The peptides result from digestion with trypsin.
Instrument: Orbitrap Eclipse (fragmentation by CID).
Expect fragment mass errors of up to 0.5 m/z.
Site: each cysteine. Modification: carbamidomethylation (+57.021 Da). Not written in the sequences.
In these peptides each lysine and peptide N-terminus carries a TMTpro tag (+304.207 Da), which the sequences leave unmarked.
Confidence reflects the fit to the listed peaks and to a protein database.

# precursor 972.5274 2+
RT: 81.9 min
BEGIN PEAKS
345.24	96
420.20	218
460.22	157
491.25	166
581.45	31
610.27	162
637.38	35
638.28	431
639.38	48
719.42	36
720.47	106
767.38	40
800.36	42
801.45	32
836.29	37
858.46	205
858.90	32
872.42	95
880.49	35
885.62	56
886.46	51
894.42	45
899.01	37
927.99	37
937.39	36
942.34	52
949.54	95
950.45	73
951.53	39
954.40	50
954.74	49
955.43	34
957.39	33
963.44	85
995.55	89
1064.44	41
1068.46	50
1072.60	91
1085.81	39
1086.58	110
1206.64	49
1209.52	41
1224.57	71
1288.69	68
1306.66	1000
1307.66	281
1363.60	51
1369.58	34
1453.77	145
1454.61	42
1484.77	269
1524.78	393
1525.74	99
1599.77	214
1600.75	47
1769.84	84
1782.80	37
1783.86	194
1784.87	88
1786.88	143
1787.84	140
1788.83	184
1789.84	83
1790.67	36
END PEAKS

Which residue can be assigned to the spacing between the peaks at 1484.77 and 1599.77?
gap=115.00; residue=aspartate (D); residue mass=115.03

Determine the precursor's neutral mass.
1943.040 Da [(m/z − 1.00728) × 2].

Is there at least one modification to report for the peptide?
No, nothing to report.

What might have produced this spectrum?
DAFPHTIGLLDDAVR, near certain, 99%

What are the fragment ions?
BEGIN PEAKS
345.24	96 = y3
420.20	218 = b1
460.22	157 = y4
491.25	166 = b2
581.45	31 = ?
610.27	162 = a3
637.38	35 = ?
638.28	431 = b3
639.38	48 = b3 M+1
719.42	36 = ?
720.47	106 = ?
767.38	40 = ?
800.36	42 = b12^2+
801.45	32 = ?
836.29	37 = ?
858.46	205 = y8
858.90	32 = ?
872.42	95 = b5
880.49	35 = ?
885.62	56 = ?
886.46	51 = ?
894.42	45 = ?
899.01	37 = ?
927.99	37 = ?
937.39	36 = ?
942.34	52 = ?
949.54	95 = ?
950.45	73 = ?
951.53	39 = ?
954.40	50 = y9-NH3
954.74	49 = ?
955.43	34 = ?
957.39	33 = ?
963.44	85 = precursor-H2O^2+
995.55	89 = ?
1064.44	41 = ?
1068.46	50 = b7-H2O
1072.60	91 = y10
1085.81	39 = ?
1086.58	110 = b7
1206.64	49 = ?
1209.52	41 = y11
1224.57	71 = ?
1288.69	68 = y12-H2O
1306.66	1000 = y12
1307.66	281 = y12 M+1
1363.60	51 = ?
1369.58	34 = ?
1453.77	145 = y13
1454.61	42 = y13 M+1
1484.77	269 = b11
1524.78	393 = y14
1525.74	99 = y14 M+1
1599.77	214 = b12
1600.75	47 = b12 M+1
1769.84	84 = b14
1782.80	37 = ?
1783.86	194 = ?
1784.87	88 = ?
1786.88	143 = ?
1787.84	140 = ?
1788.83	184 = ?
1789.84	83 = ?
1790.67	36 = ?
END PEAKS

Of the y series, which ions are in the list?
y3, y4, y8, y10, y11, y12, y13 and y14.

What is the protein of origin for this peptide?
CobN component of cobalt chelatase involved in B12 biosynthesis (KY5_6081c, A0A291QHA5), residues 980 to 994.

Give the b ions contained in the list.
b1, b2, b3, b5, b7, b11, b12 and b14.